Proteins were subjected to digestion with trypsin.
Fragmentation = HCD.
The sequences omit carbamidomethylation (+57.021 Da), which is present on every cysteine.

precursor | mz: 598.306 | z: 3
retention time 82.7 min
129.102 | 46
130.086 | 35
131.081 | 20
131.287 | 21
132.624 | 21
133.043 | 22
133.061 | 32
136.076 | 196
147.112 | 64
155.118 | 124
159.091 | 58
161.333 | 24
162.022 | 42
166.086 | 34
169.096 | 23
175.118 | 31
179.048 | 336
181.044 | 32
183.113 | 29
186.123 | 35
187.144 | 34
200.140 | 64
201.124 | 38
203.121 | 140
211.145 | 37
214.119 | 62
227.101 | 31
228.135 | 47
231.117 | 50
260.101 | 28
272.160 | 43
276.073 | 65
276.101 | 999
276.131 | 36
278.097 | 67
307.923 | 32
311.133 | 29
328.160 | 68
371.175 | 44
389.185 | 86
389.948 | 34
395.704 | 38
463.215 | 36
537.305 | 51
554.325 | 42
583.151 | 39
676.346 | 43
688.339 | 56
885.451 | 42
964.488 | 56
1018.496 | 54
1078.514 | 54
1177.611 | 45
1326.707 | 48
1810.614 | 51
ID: VMSALGEYLNVNILPC
Reliability: 0.99
Competing matches: -
Modifications: only the fixed ones; Chemical formula: C79H129N19O24S2; Monoisotopic mass: 1791.8899 Da; Matched intensity: 62%; Bonds covered: 8 of 15; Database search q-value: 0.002; Cleavage: one end was not made by the enzyme
Assignments: immonium C(cam) 133.043 | immonium Y 136.076 | y1 179.048 | NV-CO internal 186.123 | LN-CO internal 200.140 | a2 203.121 | LP internal 211.145 | NV internal 214.119 | LN internal 228.135 | b2 231.117 | SAL internal 272.160 | y2 276.101 | NVN internal 328.160 | b4-H2O 371.175 | b4 389.185 | b7 688.339 | b9 964.488 | b10 1078.514 | b11 1177.611